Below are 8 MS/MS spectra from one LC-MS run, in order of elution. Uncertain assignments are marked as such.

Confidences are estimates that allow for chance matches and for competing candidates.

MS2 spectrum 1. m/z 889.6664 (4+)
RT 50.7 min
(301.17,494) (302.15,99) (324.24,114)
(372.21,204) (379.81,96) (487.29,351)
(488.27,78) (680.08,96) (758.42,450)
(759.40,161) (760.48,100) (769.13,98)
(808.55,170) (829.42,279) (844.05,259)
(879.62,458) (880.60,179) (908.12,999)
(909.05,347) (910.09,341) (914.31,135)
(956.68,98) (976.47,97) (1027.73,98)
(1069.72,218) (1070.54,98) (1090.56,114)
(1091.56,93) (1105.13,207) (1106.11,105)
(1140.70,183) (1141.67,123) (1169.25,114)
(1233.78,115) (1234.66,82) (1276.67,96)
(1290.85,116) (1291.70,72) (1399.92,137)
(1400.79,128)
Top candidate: SRQDPGTDRTEDSGLAAGPPEAAGENFAPCSVAPGK
Chance of being right: 90%
Peak labels:
(301.17,494) [y3] (302.15,99) [unassigned] (324.24,114) [unassigned]
(372.21,204) [y4 or b3] (379.81,96) [y8++] (487.29,351) [b4]
(488.27,78) [b4 isotope] (680.08,96) [b12++] (758.42,450) [y8]
(759.40,161) [y8 isotope] (760.48,100) [unassigned] (769.13,98) [unassigned]
(808.55,170) [b15++] (829.42,279) [y9] (844.05,259) [b16++]
(879.62,458) [b17++] (880.60,179) [unassigned] (908.12,999) [b18++]
(909.05,347) [unassigned] (910.09,341) [unassigned] (914.31,135) [unassigned]
(956.68,98) [b19++] (976.47,97) [y10] (1027.73,98) [y22++]
(1069.72,218) [b21++] (1070.54,98) [unassigned] (1090.56,114) [y11]
(1091.56,93) [y11 isotope] (1105.13,207) [b22++ or y34+++] (1106.11,105) [unassigned]
(1140.70,183) [b23++] (1141.67,123) [unassigned] (1169.25,114) [b24++]
(1233.78,115) [b25++] (1234.66,82) [unassigned] (1276.67,96) [y13]
(1290.85,116) [b26++] (1291.70,72) [unassigned] (1399.92,137) [b28++]
(1400.79,128) [unassigned]

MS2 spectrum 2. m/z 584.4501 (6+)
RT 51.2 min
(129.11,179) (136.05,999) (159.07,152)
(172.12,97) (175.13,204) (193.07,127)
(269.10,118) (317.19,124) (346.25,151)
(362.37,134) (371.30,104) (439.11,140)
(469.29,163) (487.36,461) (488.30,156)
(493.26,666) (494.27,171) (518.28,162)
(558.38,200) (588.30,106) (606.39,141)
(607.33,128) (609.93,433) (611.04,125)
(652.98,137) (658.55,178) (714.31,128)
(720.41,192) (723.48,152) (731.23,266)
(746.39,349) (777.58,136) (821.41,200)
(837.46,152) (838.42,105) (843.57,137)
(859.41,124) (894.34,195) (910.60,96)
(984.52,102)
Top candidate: NGMAIIRPPGHHAQHSLMDGYCMFNHVAVAAR
Chance of being right: 90%
Peak labels:
(129.11,179) [unassigned] (136.05,999) [Imm-Y] (159.07,152) [unassigned]
(172.12,97) [b2] (175.13,204) [y1] (193.07,127) [unassigned]
(269.10,118) [unassigned] (317.19,124) [y3] (346.25,151) [unassigned]
(362.37,134) [y7++] (371.30,104) [unassigned] (439.11,140) [unassigned]
(469.29,163) [b5-H2O or y5-H2O] (487.36,461) [y5] (488.30,156) [y5 isotope]
(493.26,666) [y9++] (494.27,171) [unassigned] (518.28,162) [unassigned]
(558.38,200) [y10++] (588.30,106) [unassigned] (606.39,141) [unassigned]
(607.33,128) [unassigned] (609.93,433) [y11++] (611.04,125) [unassigned]
(652.98,137) [unassigned] (658.55,178) [unassigned] (714.31,128) [unassigned]
(720.41,192) [unassigned] (723.48,152) [y7] (731.23,266) [unassigned]
(746.39,349) [unassigned] (777.58,136) [y14++] (821.41,200) [unassigned]
(837.46,152) [y8] (838.42,105) [y8 isotope] (843.57,137) [unassigned]
(859.41,124) [unassigned] (894.34,195) [unassigned] (910.60,96) [unassigned]
(984.52,102) [y9]

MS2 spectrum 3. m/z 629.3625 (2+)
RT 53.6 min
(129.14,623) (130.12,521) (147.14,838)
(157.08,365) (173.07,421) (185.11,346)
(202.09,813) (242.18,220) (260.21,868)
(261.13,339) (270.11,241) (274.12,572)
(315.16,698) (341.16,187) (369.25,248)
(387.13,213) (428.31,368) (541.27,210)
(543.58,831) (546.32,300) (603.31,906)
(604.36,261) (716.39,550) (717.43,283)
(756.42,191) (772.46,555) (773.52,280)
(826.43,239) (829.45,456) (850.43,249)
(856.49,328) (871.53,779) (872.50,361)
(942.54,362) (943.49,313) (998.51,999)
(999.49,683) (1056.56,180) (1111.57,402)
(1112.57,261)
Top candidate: SNILLLGPTGSGK at M+1
Chance of being right: 90%
Peak labels:
(129.14,623) [y1-H2O] (130.12,521) [unassigned] (147.14,838) [y1]
(157.08,365) [unassigned] (173.07,421) [unassigned] (185.11,346) [b2-NH3]
(202.09,813) [b2] (242.18,220) [unassigned] (260.21,868) [unassigned]
(261.13,339) [unassigned] (270.11,241) [unassigned] (274.12,572) [y6++ or y3-NH3]
(315.16,698) [b3] (341.16,187) [unassigned] (369.25,248) [unassigned]
(387.13,213) [unassigned] (428.31,368) [b4] (541.27,210) [b5]
(543.58,831) [unassigned] (546.32,300) [y6] (603.31,906) [y7]
(604.36,261) [y7 isotope] (716.39,550) [y8] (717.43,283) [y8 isotope]
(756.42,191) [unassigned] (772.46,555) [unassigned] (773.52,280) [unassigned]
(826.43,239) [unassigned] (829.45,456) [y9] (850.43,249) [unassigned]
(856.49,328) [unassigned] (871.53,779) [unassigned] (872.50,361) [unassigned]
(942.54,362) [y10] (943.49,313) [unassigned] (998.51,999) [unassigned]
(999.49,683) [unassigned] (1056.56,180) [unassigned] (1111.57,402) [unassigned]
(1112.57,261) [unassigned]

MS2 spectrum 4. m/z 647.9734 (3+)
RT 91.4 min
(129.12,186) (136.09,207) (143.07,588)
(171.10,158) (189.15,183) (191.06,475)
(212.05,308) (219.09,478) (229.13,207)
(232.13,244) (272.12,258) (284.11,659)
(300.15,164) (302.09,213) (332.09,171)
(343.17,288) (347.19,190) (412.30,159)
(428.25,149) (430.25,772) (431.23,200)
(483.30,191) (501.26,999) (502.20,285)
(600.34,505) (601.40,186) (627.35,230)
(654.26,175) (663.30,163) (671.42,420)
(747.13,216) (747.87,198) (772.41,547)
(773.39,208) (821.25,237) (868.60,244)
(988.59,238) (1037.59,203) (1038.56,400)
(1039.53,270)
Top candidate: SMIDDTYQCLTAVAGTPR
Chance of being right: 90%
Peak labels:
(129.12,186) [unassigned] (136.09,207) [Imm-Y] (143.07,588) [unassigned]
(171.10,158) [unassigned] (189.15,183) [unassigned] (191.06,475) [a2]
(212.05,308) [unassigned] (219.09,478) [b2] (229.13,207) [unassigned]
(232.13,244) [unassigned] (272.12,258) [y2] (284.11,659) [unassigned]
(300.15,164) [unassigned] (302.09,213) [unassigned] (332.09,171) [b3]
(343.17,288) [unassigned] (347.19,190) [unassigned] (412.30,159) [y4-H2O]
(428.25,149) [unassigned] (430.25,772) [y4] (431.23,200) [y4 isotope]
(483.30,191) [y5-H2O] (501.26,999) [y5] (502.20,285) [y5 isotope]
(600.34,505) [y6] (601.40,186) [y6 isotope] (627.35,230) [b11-H2O++]
(654.26,175) [y7-NH3] (663.30,163) [b6] (671.42,420) [y7]
(747.13,216) [unassigned] (747.87,198) [b14-H2O++] (772.41,547) [y8]
(773.39,208) [y8 isotope] (821.25,237) [unassigned] (868.60,244) [unassigned]
(988.59,238) [y10] (1037.59,203) [unassigned] (1038.56,400) [unassigned]
(1039.53,270) [unassigned]

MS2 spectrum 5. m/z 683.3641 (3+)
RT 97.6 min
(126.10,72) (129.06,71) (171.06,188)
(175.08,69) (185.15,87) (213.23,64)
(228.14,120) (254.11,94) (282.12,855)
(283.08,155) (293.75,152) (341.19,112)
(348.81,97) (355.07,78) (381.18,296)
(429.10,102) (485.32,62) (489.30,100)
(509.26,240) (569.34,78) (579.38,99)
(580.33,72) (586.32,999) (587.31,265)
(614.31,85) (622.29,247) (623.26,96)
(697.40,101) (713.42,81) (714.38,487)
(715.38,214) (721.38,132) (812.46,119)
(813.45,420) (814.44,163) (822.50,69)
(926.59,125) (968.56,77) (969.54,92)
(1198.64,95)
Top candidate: no peptide assigned

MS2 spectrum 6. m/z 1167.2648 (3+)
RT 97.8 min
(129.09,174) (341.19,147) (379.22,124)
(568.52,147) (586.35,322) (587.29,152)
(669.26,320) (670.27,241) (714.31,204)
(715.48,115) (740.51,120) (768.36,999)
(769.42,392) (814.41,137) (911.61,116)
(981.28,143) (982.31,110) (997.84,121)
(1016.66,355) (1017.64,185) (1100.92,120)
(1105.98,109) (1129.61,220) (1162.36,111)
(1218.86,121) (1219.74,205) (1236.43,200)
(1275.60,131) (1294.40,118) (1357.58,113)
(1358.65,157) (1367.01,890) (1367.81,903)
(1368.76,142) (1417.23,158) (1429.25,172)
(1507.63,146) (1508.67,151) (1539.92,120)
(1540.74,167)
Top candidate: ISSLMHVPPSLFTEPNEISQYLPIKEAVCEK
Chance of being right: 90%
Peak labels:
(129.09,174) [y1-H2O] (341.19,147) [unassigned] (379.22,124) [y3]
(568.52,147) [unassigned] (586.35,322) [unassigned] (587.29,152) [unassigned]
(669.26,320) [b6] (670.27,241) [unassigned] (714.31,204) [unassigned]
(715.48,115) [unassigned] (740.51,120) [unassigned] (768.36,999) [b7]
(769.42,392) [b7 isotope] (814.41,137) [unassigned] (911.61,116) [y24+++]
(981.28,143) [y17++] (982.31,110) [unassigned] (997.84,121) [unassigned]
(1016.66,355) [y9] (1017.64,185) [y9 isotope] (1100.92,120) [y29+++]
(1105.98,109) [unassigned] (1129.61,220) [y10] (1162.36,111) [unassigned]
(1218.86,121) [unassigned] (1219.74,205) [unassigned] (1236.43,200) [unassigned]
(1275.60,131) [y11-NH3] (1294.40,118) [unassigned] (1357.58,113) [unassigned]
(1358.65,157) [unassigned] (1367.01,890) [y24++] (1367.81,903) [unassigned]
(1368.76,142) [unassigned] (1417.23,158) [unassigned] (1429.25,172) [unassigned]
(1507.63,146) [y13] (1508.67,151) [y13 isotope] (1539.92,120) [unassigned]
(1540.74,167) [unassigned]

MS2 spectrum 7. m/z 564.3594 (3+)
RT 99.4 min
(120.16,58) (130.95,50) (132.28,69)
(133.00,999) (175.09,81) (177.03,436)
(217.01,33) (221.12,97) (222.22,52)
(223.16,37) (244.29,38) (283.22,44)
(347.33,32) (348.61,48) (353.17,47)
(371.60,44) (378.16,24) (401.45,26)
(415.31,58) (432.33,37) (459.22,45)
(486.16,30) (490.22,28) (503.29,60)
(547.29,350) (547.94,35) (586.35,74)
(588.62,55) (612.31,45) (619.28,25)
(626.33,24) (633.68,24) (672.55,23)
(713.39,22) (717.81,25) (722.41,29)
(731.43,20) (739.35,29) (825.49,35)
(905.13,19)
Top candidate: unassigned

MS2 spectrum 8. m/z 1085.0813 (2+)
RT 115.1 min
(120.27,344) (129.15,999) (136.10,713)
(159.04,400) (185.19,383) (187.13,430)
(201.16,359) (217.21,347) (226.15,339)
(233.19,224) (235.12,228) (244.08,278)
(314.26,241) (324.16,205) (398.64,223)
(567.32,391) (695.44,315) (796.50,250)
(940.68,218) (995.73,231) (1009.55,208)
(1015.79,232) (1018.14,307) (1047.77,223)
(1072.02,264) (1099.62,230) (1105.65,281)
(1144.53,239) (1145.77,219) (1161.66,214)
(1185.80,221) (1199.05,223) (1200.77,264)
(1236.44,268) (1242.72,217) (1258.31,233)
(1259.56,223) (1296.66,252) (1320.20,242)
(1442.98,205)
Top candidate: no reliable match

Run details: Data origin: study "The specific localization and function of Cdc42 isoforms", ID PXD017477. The origin of the sample is Homo sapiens. Digestion enzyme: trypsin. Fragment spectra were generated by HCD and measured on Orbitrap Fusion. The fragment scans are low resolution (about ±0.5 m/z).